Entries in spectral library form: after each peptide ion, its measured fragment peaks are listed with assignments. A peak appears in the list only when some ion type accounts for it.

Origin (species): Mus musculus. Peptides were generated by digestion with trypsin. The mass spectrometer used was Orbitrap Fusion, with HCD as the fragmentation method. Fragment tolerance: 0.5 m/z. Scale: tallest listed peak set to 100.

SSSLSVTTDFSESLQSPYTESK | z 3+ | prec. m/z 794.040
129.1;30 y1-H2O|136.1;45 immonium Y|147.1;25 y1 or a2|175.1;31 b2|216.1;19 y2-H2O
217.1;27 y2-NH3|234.2;25 y2|244.1;33 b3-H2O|357.2;28 b4-H2O|363.4;24 y3
464.3;19 y4|543.2;23 b6-H2O|561.3;14 b6|644.4;19 b7-H2O|724.4;81 y6
811.5;100 y7|812.5;36 y7 isotope|877.6;23 b17^2+|922.5;44 y8-NH3|939.4;60 y8
940.4;38 y8 isotope|1052.6;38 y9|1053.6;25 y9 isotope|1074.1;25 b20^2+|1139.5;36 y10
1140.6;22 y10 isotope
Conf.: firm

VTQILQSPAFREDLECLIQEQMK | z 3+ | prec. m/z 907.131
129.2;11 y1-H2O|147.1;4 y1|173.1;6 a2|183.2;10 b2-H2O|201.1;7 b2
278.1;6 y2|311.2;30 b3-H2O|329.2;24 b3|442.3;20 b4|443.3;5 b4 isotope
535.4;6 y4|555.4;8 b5|663.4;10 y5|683.7;7 b6|776.5;9 y6
920.5;20 b9-H2O|975.8;52 y16^2+|1019.3;71 y17^2+|1083.3;71 y18^2+|1139.8;100 y19^2+
1196.4;49 y20^2+|1260.4;15 y21^2+
Conf.: firm

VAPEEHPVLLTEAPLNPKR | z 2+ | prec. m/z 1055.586
175.2;36 y1|400.3;23 y3|526.3;10 b5|635.4;48 a6|663.4;100 b6
724.6;40 y6|793.4;54 y14^2+|795.5;26 y7|1138.7;28 y10|1251.8;15 y11
1350.9;9 y12|1448.0;66 y13
Conf.: firm